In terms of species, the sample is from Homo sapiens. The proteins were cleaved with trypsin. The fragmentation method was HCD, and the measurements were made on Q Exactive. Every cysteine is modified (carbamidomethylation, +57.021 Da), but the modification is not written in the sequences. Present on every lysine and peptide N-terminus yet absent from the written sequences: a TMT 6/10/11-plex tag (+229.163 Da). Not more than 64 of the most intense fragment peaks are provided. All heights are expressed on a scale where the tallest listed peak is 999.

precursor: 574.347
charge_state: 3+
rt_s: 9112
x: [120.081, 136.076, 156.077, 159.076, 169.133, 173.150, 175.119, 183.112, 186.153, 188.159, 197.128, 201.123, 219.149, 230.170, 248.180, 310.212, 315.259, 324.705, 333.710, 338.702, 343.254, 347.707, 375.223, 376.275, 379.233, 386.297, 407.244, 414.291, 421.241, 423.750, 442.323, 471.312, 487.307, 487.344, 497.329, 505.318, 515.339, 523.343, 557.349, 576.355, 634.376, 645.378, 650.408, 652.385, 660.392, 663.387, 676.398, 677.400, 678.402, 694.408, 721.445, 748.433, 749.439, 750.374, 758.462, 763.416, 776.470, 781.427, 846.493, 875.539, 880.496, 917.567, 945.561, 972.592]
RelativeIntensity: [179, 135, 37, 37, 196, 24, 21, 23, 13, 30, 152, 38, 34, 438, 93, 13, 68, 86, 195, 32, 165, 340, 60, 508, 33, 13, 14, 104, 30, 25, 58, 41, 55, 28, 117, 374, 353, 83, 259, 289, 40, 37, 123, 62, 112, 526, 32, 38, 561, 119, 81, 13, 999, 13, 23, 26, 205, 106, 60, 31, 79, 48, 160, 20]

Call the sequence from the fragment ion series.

The precursor, m/z 574.347 with charge state 3+, has neutral mass 1720.019 Da.

Series: y; read from: C-terminus; start: water plus a proton (19.018):
y1 376.275: +357.257 = K(+229.16)
y2 505.318: +129.043 = E
y3 576.355: +71.037 = A
y4 663.387: +87.032 = S
y5 776.470: +113.083 = L/I
y6 875.539: +99.069 = V
y7 972.592: +97.053 = P
Spacing between the final y ion and MH+: 748.43 = an unread stretch

Series: b; read from: N-terminus; start: a proton (1.007):
b1 343.254: +342.247 = L/I with the terminal +229.16
b2 414.291: +71.037 = A
b3 515.339: +101.048 = T
b4 678.402: +163.063 = Y
b5 749.439: +71.037 = A
b6 846.493: +97.054 = P
b7 945.561: +99.068 = V

The match is the peptide LATYAPVISAEK. Its calculated mass is 1720.018 Da. Caveat: nothing in these steps tells L from I.

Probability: 99%
Explained peaks: 749.439 is b5, 678.402 is b4, 663.387 is y4, 376.275 is y1, 230.170 is tag ion, 505.318 is y2, 515.339 is b3, 576.355 is y3, 776.470 is y5, 169.133 is int(PV-CO), 343.254 is b1, 945.561 is b7, 197.128 is int(PV), 136.076 is Y immonium, 650.408 is a4, 497.329 is b3-H2O, 660.392 is b4-H2O, 414.291 is b2, 721.445 is a5, 315.259 is a1, 846.493 is b6, 487.307 is y2-H2O, 917.567 is a7, 201.123 is int(IS), 159.076 is int(SA), 645.378 is y4-H2O, 875.539 is y6, 487.344 is a3, 183.112 is int(IS-H2O), 758.462 is y5-H2O, 972.592 is y7, 386.297 is a2, 310.212 is int(PVI)